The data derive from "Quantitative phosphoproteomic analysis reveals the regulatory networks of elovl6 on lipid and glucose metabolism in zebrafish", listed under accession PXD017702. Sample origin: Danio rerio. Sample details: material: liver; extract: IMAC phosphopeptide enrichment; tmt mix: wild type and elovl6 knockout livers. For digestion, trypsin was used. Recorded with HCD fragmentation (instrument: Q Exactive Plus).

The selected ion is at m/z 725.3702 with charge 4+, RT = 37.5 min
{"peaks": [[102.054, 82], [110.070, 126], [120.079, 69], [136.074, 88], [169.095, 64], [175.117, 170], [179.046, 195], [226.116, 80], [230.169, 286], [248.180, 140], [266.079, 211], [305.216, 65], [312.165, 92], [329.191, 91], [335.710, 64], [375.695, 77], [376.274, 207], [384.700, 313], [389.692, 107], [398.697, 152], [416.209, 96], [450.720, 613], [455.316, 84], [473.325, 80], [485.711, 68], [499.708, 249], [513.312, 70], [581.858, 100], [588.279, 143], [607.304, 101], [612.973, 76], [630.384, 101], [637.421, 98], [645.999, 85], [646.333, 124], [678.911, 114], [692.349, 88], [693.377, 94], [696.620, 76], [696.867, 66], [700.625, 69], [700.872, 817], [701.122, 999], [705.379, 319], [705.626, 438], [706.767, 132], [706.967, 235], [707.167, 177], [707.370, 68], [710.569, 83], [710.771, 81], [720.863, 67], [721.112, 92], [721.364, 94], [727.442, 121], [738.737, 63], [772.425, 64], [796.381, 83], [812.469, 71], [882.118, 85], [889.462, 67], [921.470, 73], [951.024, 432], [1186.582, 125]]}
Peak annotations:
175.117,y1
329.191,y3
513.312,y5
727.442,y7
1186.582,y11
772.425,y12(2+)
951.024,y15(2+)
588.279,b3
416.209,b5(2+)
499.708,b6(2+)
312.165,y3-NH3
450.720,b6-H3PO4(2+)
700.872,prec-H3PO4(4+)
720.863,prec-H2O(4+)
721.112,prec-NH3(4+)
102.054,immonium E
120.079,immonium F
230.169,whole tag
701.122,prec-H3PO4(4+) iso1
721.364,prec-NH3(4+) iso1
Suggested sequence: [TMT6plex]-DNESRS[Phospho]PFLK[TMT6plex]PC[Carbamidomethyl]SDTLALPGR - 0.90
Mods: a TMT 6/10/11-plex tag on the N-terminus, phosphorylation on S6, a TMT 6/10/11-plex tag on K10 and carbamidomethylation on C12; Bonds covered: 9 of 20; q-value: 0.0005; Taxon: Danio rerio